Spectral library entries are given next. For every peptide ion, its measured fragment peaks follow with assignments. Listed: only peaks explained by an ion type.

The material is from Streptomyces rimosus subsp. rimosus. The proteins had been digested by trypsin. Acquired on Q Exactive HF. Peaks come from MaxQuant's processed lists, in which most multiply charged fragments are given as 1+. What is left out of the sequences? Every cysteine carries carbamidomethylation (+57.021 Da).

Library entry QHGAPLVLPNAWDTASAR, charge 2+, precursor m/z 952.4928
175.119:12.79 <y1>
183.148:2.13 <int PL-CO>
211.144:3.46 <int PL>
226.118:2.00 <int GAP>
248.115:16.12 <b2-H2O>
249.099:19.33 <b2-NH3>
266.126:14.26 <b2>
305.137:5.77 <b3-H2O>
306.120:18.88 <b3-NH3>
310.213:6.12 <int PLV>
323.147:8.35 <b3>
376.174:17.43 <b4-H2O>
377.157:30.97 <b4-NH3>
394.184:10.86 <b4>
423.297:1.92 <int PLVL>
474.212:2.14 <b5-NH3>
505.275:19.86 <y5>
586.313:2.16 <b6-H2O>
587.295:12.51 <b6-NH3>
620.304:3.27 <y6>
685.380:2.05 <b7-H2O>
686.365:10.86 <b7-NH3>
703.393:5.01 <b7>
799.450:4.55 <b8-NH3>
806.384:3.45 <y7>
816.476:4.18 <b8>
877.414:2.12 <y8>
1088.515:72.57 <y10>
1201.600:38.54 <y11>
1300.670:19.24 <y12>
1413.765:3.55 <y13>
1493.776:3.01 <y14-NH3>
1510.804:100.00 <y14>
1581.843:6.04 <y15>
1638.861:42.99 <y16>
1775.921:2.82 <y17>
P(correct): 0.99

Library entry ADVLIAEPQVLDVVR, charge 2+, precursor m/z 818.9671
175.120:16.04 <y1>
185.130:4.39 <int IA>
185.165:3.22 <int VL-CO>
187.072:5.04 <b2>
199.181:4.40 <int LI-CO>
201.088:2.97 <int AE>
213.161:6.38 <int VL>
226.120:3.96 <int PQ>
227.102:2.58 <int EP>
227.176:4.92 <int LI>
258.146:6.10 <a3>
274.187:2.40 <y2>
286.141:54.69 <b3>
314.172:2.26 <int IAE>
325.187:3.14 <int PQV>
328.187:6.27 <int DVL>
371.232:8.50 <a4>
373.257:10.03 <y3>
399.225:28.44 <b4>
488.285:2.65 <y4>
512.310:6.05 <b5>
553.303:3.07 <int PQVLD>
601.369:4.58 <y5>
925.550:100.00 <y8>
1054.594:27.61 <y9>
1125.631:81.10 <y10>
1238.717:29.30 <y11>
1351.796:5.18 <y12>
P(correct): 0.99

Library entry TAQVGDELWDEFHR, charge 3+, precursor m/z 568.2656
120.081:70.03 <imm. F>
145.098:78.58 <a2>
159.092:88.60 <imm. W>
173.093:35.52 <b2>
175.120:73.71 <y1>
301.151:16.28 <b3>
302.098:26.69 <int GDE>
312.178:14.21 <y2>
459.249:27.00 <y3>
588.289:44.65 <y4>
703.316:94.58 <y5>
872.370:19.28 <y6-NH3>
889.397:100.00 <y6>
1002.485:33.83 <y7>
1303.578:26.72 <y10>
P(correct): 0.99

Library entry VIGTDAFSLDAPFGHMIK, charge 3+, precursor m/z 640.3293
141.066:6.00 <int GT-H2O>
147.113:10.37 <y1>
159.076:8.07 <int GT>
173.129:15.83 <int SL-CO>
185.165:100.00 <a2>
187.072:4.38 <int DA>
191.118:4.55 <int AF-CO>
201.124:8.52 <int SL>
213.160:19.49 <b2>
219.113:4.12 <int AF>
256.094:20.30 <int GTD-H2O>
260.198:5.16 <y2>
269.106:5.25 <int HM>
274.104:21.14 <int GTD>
288.122:5.01 <int TDA>
306.146:3.98 <int AFS>
316.151:6.68 <int SLD>
326.128:4.61 <int GHM>
334.140:4.40 <int DAF>
345.141:19.92 <int GTDA>
387.189:6.73 <int IGTD>
391.238:7.50 <y3>
421.173:4.62 <int DAFS>
439.215:12.07 <int GHMI>
528.299:11.87 <y4>
570.251:19.20 <int PFGHM>
585.319:15.47 <y5>
683.335:16.42 <int PFGHMI>
732.388:14.09 <y6>
829.440:92.68 <y7>
900.477:48.68 <y8>
1015.505:47.12 <y9>
1128.590:23.00 <y10>
1197.615:4.75 <y11-H2O>
1215.621:55.37 <y11>
1362.692:16.67 <y12>
P(correct): 0.99